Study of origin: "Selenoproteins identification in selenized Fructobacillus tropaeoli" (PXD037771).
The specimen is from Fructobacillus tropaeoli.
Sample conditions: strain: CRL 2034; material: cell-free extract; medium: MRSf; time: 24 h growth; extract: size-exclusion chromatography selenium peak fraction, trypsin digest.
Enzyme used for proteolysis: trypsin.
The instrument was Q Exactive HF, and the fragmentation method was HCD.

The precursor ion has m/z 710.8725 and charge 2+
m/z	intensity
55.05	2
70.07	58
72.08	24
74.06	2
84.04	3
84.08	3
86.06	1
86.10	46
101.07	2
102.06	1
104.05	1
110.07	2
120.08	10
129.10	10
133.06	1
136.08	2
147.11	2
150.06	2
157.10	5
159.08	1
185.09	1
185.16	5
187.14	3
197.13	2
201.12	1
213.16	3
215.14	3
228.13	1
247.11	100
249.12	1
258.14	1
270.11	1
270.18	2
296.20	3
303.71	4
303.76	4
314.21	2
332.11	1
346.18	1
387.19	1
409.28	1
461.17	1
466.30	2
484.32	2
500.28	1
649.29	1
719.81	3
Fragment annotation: 70.07 = Imm-P | 72.08 = Imm-V | 74.06 = Imm-T | 86.10 = Imm-L/I | 104.05 = Imm-M | 120.08 = Imm-F | 150.06 = y1 | 185.16 = a2 | 187.14 = internal IT-CO | 197.13 = internal VP | 213.16 = b2 | 215.14 = internal IT | 247.11 = y2 | 249.12 = internal TF | 296.20 = b3-H2O | 314.21 = b3 | 332.11 = internal DDT | 346.18 = y3 | 409.28 = b4-H2O | 466.30 = b5-H2O | 484.32 = b5
Likeliest peptide: VITIGLDDTFVPM, secure, 99%
PTMs: none; Formula: C65H105N13O20S; Calculated monoisotopic mass: 1419.7320 Da; Share of listed intensity explained: 83%; Bonds covered: 6 of 12; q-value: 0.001; Specificity: one end was not made by the enzyme